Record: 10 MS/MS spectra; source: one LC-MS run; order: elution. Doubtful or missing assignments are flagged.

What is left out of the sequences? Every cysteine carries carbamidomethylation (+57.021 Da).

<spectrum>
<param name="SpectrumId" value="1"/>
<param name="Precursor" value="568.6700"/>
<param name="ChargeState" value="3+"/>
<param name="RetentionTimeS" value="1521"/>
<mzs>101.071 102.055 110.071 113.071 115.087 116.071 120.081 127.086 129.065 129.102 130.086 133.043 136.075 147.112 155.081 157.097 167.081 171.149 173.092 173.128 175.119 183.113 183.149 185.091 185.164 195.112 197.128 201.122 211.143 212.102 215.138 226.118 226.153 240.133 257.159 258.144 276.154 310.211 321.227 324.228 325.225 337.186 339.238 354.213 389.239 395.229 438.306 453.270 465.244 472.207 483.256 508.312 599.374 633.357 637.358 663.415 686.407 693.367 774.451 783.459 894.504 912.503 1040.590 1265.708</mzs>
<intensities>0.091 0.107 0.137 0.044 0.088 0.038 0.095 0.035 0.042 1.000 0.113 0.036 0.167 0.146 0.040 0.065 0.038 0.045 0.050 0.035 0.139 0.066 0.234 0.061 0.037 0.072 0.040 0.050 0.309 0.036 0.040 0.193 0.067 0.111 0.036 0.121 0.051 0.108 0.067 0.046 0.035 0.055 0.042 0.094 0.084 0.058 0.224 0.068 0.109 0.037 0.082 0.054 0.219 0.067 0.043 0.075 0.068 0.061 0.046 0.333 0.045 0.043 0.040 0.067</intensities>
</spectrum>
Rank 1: KPIVPQKEPSPLLEK picked at isotope +1 (fairly confident, 90%)
Interpreted peaks: 147.112: y1 +K | 276.154: y2 +E | 389.239: y3 +L | 599.374: y5 +PL | 686.407: y6 +S | 783.459: y7 +P | 912.503: y8 +E | 1040.590: y9 +K | 1265.708: y11 +PQ | 633.357: y11++ | 226.153: b2 +KP | 339.238: b3 +I | 438.306: b4 +V | 663.415: b6 +PQ | 129.102: y1-H2O | 130.086: y1-NH3 | 258.144: y2-H2O | 321.227: b3-H2O | 211.143: b4-NH3++ | 310.211: int. PIV | 324.228: int. PLL | 354.213: int. PQK | 395.229: int. PSPL | 453.270: int. PLLE | 483.256: int. PQKE | 508.312: int. PSPLL | 637.358: int. PSPLLE | 101.071: Imm-Q | 102.055: Imm-E

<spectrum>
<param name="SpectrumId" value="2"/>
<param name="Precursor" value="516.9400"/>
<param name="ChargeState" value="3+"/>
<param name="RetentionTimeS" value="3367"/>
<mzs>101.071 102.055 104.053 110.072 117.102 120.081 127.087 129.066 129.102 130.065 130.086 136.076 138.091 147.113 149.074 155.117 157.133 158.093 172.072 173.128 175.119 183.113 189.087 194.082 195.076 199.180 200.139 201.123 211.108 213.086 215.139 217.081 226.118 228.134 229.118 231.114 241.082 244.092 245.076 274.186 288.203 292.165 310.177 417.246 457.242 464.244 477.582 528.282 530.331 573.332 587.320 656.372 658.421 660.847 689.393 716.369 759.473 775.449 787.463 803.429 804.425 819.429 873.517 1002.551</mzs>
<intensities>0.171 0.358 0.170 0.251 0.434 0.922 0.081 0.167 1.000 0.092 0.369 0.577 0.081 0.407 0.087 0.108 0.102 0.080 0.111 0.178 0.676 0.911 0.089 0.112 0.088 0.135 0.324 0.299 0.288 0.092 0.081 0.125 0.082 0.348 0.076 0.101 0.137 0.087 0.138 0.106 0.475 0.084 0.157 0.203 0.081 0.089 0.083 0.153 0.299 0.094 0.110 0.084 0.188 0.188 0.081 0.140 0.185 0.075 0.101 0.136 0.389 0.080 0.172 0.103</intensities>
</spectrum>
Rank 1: VQFGNENTKLELR picked at isotope +1 (tentative, 40%) / VQ[+0.9840]FGNENTKLELR (tentative, 40%) / VQFGN[+0.9840]ENTKLELR (doubtful, 5%)
Interpreted peaks (best match): 175.119: y1 +R | 288.203: y2 +L | 417.246: y3 +E | 530.331: y4 +L | 658.421: y5 +K | 759.473: y6 +T | 873.517: y7 +N | 1002.551: y8 +E | 587.320: y10++ +GN | 660.847: y11++ +F | 228.134: b2 +VQ | 158.093: y1-NH3 | 716.369: y12-NH3++ | 211.108: b2-NH3 | 200.139: a2 | 101.071: Imm-Q | 102.055: Imm-E | 120.081: Imm-F

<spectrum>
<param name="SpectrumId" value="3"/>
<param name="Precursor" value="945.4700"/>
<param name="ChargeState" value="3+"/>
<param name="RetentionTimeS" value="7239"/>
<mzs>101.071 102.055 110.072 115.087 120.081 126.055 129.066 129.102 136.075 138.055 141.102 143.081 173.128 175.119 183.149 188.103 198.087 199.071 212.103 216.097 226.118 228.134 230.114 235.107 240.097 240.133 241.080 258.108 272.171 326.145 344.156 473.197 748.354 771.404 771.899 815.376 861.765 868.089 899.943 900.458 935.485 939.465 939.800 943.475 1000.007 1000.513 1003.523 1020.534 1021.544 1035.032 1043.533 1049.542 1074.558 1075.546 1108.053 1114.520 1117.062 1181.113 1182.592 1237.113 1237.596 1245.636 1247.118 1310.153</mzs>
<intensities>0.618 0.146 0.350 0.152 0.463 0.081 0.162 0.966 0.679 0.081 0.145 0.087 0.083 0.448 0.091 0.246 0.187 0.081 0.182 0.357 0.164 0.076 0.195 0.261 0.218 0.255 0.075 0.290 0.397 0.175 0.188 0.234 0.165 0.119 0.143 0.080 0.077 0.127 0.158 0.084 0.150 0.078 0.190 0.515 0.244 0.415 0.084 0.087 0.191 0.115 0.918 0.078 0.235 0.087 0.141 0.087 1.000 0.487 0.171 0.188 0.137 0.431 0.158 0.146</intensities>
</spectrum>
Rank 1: NTQEKFSLSQESSYIATQYSLRPR picked at isotope +1 (fairly confident, 90%)
Interpreted peaks: 175.119: y1 +R | 272.171: y2 +P | 771.404: y13++ | 943.475: y16++ +SQE | 1000.007: y17++ +L | 1043.533: y18++ +S | 1117.062: y19++ +F | 1181.113: y20++ +K | 1245.636: y21++ +E | 216.097: b2 +NT | 344.156: b3 +Q | 473.197: b4 +E | 748.354: b6 +KF | 815.376: b14++ | 1003.523: y8-NH3 | 1074.558: y9-NH3 | 1108.053: y19-H2O++ | 1237.113: y21-NH3++ | 198.087: b2-H2O | 199.071: b2-NH3 | 326.145: b3-H2O | 188.103: a2 | 939.465: precursor-NH3+++ | 212.103: int. TQ-H2O | 230.114: int. TQ | 235.107: int. FS | 240.097: int. QE-H2O | 258.108: int. QE | 101.071: Imm-Q | 102.055: Imm-E | 120.081: Imm-F | 136.075: Imm-Y | 771.899: y13++ iso1 | 939.800: precursor-NH3+++ iso1 | 1000.513: y17++ iso1

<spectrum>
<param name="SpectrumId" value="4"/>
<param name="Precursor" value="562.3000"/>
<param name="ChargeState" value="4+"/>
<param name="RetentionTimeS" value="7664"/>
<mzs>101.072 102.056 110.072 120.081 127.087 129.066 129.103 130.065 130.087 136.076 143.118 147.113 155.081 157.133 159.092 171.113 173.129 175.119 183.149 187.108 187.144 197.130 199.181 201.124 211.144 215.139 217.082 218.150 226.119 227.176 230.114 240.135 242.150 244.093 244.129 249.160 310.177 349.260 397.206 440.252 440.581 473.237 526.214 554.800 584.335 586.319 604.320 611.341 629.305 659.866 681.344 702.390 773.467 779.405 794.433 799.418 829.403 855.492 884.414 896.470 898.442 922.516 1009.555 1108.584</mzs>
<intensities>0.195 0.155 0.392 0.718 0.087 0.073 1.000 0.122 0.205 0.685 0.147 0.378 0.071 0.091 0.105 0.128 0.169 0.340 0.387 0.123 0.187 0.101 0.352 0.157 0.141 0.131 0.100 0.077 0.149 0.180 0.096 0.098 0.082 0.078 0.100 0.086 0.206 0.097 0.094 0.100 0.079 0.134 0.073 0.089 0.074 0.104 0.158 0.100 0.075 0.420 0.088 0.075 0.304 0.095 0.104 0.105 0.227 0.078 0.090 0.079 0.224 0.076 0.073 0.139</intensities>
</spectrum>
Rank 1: DKTQLQDVPLGEKIEEIYK (fairly confident, 90%)
Interpreted peaks: 147.113: y1 +K | 310.177: y2 +Y | 681.344: y5 +EEI | 794.433: y6 +I | 922.516: y7 +K | 1108.584: y9 +GE | 554.800: y9++ | 611.341: y10++ +L | 659.866: y11++ +P | 440.252: y11+++ | 244.129: b2 +DK | 473.237: b4 +TQ | 586.319: b5 +L | 829.403: b7 +QD | 129.103: y1-H2O | 130.087: y1-NH3 | 226.119: b2-H2O | 397.206: int. PLGE | 101.072: Imm-Q | 102.056: Imm-E | 136.076: Imm-Y

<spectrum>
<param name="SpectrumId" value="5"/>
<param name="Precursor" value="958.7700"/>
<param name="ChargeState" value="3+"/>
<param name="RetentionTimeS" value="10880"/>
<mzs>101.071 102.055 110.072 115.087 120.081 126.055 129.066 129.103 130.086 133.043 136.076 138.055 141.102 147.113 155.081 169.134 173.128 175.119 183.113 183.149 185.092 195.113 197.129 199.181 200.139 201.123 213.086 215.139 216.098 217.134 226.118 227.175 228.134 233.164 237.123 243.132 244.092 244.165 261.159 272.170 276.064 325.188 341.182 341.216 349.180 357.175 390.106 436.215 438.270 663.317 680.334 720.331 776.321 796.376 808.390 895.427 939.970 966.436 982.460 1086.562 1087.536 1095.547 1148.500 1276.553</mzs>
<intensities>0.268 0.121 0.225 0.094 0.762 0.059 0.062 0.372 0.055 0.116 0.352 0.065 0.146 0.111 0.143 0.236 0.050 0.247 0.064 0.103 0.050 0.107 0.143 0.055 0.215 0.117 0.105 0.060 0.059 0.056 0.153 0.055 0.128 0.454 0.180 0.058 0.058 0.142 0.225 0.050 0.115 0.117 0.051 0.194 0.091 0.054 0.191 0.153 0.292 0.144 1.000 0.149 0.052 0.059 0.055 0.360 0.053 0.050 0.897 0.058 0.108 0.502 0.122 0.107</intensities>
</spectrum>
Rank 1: FLENFCHSLQCDNLLSSQPFSSSR picked at isotope +1 (leaning, 75%) / FLENFCHSLQCDN[+0.9840]LLSSQPFSSSR (doubtful, 10%)
Deamidation and a 13C precursor both add about 1 Da.
Interpreted peaks (best match): 175.119: y1 +R | 349.180: y3 +SS | 436.215: y4 +S | 680.334: y6 +PF | 808.390: y7 +Q | 895.427: y8 +S | 982.460: y9 +S | 1095.547: y10 +L | 261.159: b2 +FL | 1148.500: b9 | 1276.553: b10 +Q | 776.321: b12++ +CD | 663.317: y6-NH3 | 233.164: a2 | 173.128: int. SL-CO | 183.113: int. SL-H2O | 199.181: int. LL-CO | 200.139: int. NL-CO | 201.123: int. SL | 215.139: int. LE-CO | 216.098: int. SQ | 226.118: int. QP | 227.175: int. LL | 228.134: int. NL | 243.132: int. LE | 244.092: int. EN | 276.064: int. CD | 341.216: int. NLL | 357.175: int. LEN | 390.106: int. CDN | 101.071: Imm-Q | 102.055: Imm-E | 110.072: Imm-H | 120.081: Imm-F | 133.043: Imm-C(cam)

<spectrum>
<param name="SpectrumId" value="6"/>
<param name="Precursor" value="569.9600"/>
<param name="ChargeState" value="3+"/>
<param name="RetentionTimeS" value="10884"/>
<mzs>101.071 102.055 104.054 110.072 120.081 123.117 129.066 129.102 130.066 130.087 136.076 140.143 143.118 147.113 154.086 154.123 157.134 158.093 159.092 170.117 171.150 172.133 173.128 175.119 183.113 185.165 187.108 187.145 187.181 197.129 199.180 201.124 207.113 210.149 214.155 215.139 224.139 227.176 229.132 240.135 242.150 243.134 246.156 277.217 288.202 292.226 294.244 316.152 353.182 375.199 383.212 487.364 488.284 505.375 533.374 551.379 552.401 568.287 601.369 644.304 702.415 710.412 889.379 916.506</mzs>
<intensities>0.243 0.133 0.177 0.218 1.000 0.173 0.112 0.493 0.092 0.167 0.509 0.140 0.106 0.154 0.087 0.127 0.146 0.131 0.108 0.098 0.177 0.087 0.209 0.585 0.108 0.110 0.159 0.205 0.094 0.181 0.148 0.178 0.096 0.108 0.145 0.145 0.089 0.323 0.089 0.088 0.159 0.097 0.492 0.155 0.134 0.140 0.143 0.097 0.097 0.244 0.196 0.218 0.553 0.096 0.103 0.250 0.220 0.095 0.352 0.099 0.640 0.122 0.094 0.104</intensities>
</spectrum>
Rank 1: QLQSFGMDVTLLEAR (fairly confident, 90%)
Interpreted peaks: 175.119: y1 +R | 246.156: y2 +A | 375.199: y3 +E | 488.284: y4 +L | 601.369: y5 +L | 702.415: y6 +T | 916.506: y8 +DV | 242.150: b2 +QL | 158.093: y1-NH3 | 229.132: y2-NH3 | 224.139: b2-H2O | 353.182: b3-NH3 | 644.304: b6-NH3 | 889.379: b8-H2O | 101.071: a1 | 214.155: a2 | 173.128: int. VT-CO | 183.113: int. VT-H2O | 187.145: int. TL-CO | 197.129: int. TL-H2O | 199.180: int. LL-CO | 201.124: int. VT | 215.139: int. TL | 227.176: int. LL | 243.134: int. LE | 316.152: int. DVT | 102.055: Imm-E | 104.054: Imm-M | 120.081: Imm-F

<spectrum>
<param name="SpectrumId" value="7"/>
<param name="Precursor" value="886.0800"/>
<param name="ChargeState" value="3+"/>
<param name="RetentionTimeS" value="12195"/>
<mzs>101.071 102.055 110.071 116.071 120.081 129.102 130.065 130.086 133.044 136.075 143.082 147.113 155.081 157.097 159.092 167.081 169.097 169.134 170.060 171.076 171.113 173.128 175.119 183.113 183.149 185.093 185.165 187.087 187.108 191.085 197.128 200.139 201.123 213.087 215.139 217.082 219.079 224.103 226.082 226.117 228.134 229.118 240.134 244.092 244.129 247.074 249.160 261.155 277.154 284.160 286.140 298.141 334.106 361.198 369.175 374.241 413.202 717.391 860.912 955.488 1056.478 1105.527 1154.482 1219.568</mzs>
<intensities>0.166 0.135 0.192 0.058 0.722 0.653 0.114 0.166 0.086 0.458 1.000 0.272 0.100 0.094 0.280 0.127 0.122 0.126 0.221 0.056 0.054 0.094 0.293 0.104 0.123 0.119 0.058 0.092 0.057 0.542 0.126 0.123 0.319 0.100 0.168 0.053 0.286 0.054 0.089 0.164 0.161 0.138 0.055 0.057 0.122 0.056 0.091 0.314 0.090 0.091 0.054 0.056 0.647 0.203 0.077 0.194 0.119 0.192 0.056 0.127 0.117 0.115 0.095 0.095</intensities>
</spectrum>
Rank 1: SMDLSEYIIRGDDEEWNEVLNK picked at isotope +1 (tentative, 40%) / SMDLSEYIIRGDDEEWN[+0.9840]EVLNK (doubtful, 20%)
Deamidation and a 13C precursor both add about 1 Da.
Interpreted peaks (best match): 147.113: y1 +K | 261.155: y2 +N | 374.241: y3 +L | 219.079: b2 +SM | 334.106: b3 +D | 129.102: y1-H2O | 130.086: y1-NH3 | 244.129: y2-NH3 | 191.085: a2 | 102.055: Imm-E | 136.075: Imm-Y | 159.092: Imm-W

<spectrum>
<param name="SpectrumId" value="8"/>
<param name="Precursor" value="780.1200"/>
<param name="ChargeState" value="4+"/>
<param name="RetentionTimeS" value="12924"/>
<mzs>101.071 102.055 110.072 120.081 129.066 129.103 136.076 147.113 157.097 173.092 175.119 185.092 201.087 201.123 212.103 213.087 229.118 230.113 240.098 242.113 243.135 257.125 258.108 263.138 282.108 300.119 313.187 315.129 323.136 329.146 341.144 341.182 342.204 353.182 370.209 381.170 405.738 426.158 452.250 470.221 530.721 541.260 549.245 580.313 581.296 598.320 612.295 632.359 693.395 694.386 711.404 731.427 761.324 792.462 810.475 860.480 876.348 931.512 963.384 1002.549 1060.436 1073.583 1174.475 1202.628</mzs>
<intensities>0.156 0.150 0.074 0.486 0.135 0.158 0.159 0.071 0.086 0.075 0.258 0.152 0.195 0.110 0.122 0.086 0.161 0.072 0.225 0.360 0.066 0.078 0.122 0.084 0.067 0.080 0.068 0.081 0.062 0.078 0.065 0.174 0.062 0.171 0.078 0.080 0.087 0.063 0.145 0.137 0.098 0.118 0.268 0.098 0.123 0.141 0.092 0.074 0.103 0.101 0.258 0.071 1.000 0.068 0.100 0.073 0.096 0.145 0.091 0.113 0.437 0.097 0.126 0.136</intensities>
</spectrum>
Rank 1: QQLVELVAEQADLEQTFNPSDPDCVDR picked at isotope +1 (fairly confident, 90%)
Interpreted peaks: 175.119: y1 +R | 549.245: y4 +CVD | 761.324: y6 +PD | 381.170: y6++ | 876.348: y7 +D | 963.384: y8 +S | 1060.436: y9 +P | 530.721: y9++ | 1174.475: y10 +N | 257.125: b2 +QQ | 370.209: b3 +L | 598.320: b5 +VE | 711.404: b6 +L | 810.475: b7 +V | 240.098: b2-NH3 | 353.182: b3-NH3 | 452.250: b4-NH3 | 580.313: b5-H2O | 581.296: b5-NH3 | 693.395: b6-H2O | 792.462: b7-H2O | 101.071: a1 | 157.097: int. PS-CO | 173.092: int. AE-CO | 185.092: int. PS | 201.087: int. AE | 201.123: int. VE-CO | 212.103: int. NP | 213.087: int. DP | 229.118: int. VE | 230.113: int. QT | 243.135: int. EL | 258.108: int. EQ | 282.108: int. PSD-H2O | 300.119: int. PSD | 315.129: int. QAD | 329.146: int. AEQ | 342.204: int. LVE | 102.055: Imm-E | 120.081: Imm-F

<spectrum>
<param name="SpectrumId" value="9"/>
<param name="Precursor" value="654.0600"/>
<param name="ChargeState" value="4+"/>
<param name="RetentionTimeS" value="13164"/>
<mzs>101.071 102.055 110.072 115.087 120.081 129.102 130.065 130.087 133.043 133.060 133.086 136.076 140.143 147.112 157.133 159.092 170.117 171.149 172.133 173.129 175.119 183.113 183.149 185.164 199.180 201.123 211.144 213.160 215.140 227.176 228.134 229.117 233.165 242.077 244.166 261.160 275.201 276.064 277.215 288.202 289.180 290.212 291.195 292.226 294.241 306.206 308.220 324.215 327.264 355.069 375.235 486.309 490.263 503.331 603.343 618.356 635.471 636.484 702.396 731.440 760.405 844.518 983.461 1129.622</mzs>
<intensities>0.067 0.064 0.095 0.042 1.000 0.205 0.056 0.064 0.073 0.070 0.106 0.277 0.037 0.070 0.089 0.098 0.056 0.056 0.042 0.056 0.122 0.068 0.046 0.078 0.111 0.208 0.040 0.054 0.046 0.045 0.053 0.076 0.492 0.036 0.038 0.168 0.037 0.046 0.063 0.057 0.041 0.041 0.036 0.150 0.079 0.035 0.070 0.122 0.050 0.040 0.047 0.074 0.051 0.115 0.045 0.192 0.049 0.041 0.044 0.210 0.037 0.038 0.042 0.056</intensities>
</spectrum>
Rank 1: FLLDCGWDEHFSM[+15.9949]DIIDSLRK (fairly confident, 90%)
Interpreted peaks: 147.112: y1 +K | 503.331: y4 +SLR | 618.356: y5 +D | 731.440: y6 +I | 844.518: y7 +I | 261.160: b2 +FL | 129.102: y1-H2O | 130.087: y1-NH3 | 1129.622: y10-CH4SO | 233.165: a2 | 173.129: int. SL-CO | 183.113: int. SL-H2O | 199.180: int. LL-CO | 201.123: int. SL | 227.176: int. LL | 229.117: int. LD | 276.064: int. DC | 102.055: Imm-E | 110.072: Imm-H | 120.081: Imm-F | 133.043: Imm-C(cam) | 159.092: Imm-W

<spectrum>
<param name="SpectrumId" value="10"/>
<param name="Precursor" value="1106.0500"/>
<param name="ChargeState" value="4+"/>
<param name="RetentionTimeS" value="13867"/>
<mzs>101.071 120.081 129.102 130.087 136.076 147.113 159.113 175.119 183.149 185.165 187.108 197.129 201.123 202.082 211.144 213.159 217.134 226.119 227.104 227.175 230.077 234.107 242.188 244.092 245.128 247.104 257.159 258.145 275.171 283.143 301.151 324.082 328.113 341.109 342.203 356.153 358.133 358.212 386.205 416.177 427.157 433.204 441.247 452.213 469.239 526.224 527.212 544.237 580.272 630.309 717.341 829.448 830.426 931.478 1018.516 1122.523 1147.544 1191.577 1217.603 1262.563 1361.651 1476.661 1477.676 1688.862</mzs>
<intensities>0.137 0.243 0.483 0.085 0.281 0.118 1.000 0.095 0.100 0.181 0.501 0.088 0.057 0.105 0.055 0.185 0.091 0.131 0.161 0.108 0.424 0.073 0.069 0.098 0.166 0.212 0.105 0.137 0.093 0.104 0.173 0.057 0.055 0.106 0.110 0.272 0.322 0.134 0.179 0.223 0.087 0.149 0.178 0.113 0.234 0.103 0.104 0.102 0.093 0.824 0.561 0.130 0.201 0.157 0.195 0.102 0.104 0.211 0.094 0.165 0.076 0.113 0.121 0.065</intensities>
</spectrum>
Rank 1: SVNDQPSGNLPFLKPDDIQYFDKLLVDVDESTLSPEEQK picked at isotope +1 (fairly confident, 85%)
Interpreted peaks: 147.113: y1 +K | 275.171: y2 +Q | 630.309: y5 +PEE | 717.341: y6 +S | 830.426: y7 +L | 931.478: y8 +T | 1018.516: y9 +S | 1147.544: y10 +E | 1262.563: y11 +D | 1361.651: y12 +V | 1476.661: y13 +D | 187.108: b2 +SV | 301.151: b3 +N | 416.177: b4 +D | 544.237: b5 +Q | 129.102: y1-H2O | 130.087: y1-NH3 | 257.159: y2-H2O | 258.145: y2-NH3 | 386.205: y3-H2O | 283.143: b3-H2O | 526.224: b5-H2O | 527.212: b5-NH3 | 159.113: a2 | 183.149: int. LP-CO | 185.165: int. LV-CO | 201.123: int. LS | 202.082: int. ND-CO | 211.144: int. LP | 213.159: int. LV | 217.134: int. PF-CO | 226.119: int. QP | 227.104: int. PE | 227.175: int. LL | 230.077: int. ND | 242.188: int. LK | 244.092: int. DQ | 245.128: int. PF | 328.113: int. PDD | 356.153: int. PSGN | 358.133: int. NDQ | 358.212: int. LPF | 469.239: int. PSGNL | 101.071: Imm-Q | 120.081: Imm-F | 136.076: Imm-Y | 1477.676: y13 iso1

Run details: Taxon: Homo sapiens. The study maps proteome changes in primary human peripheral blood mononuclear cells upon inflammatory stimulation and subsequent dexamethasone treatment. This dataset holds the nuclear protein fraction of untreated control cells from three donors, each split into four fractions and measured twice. Experimental condition: material: peripheral blood mononuclear cells; treatment: untreated control; extract: nuclear proteins; method: Q Exactive LC-MS/MS. The sample was digested using trypsin. Which fragmentation method? HCD.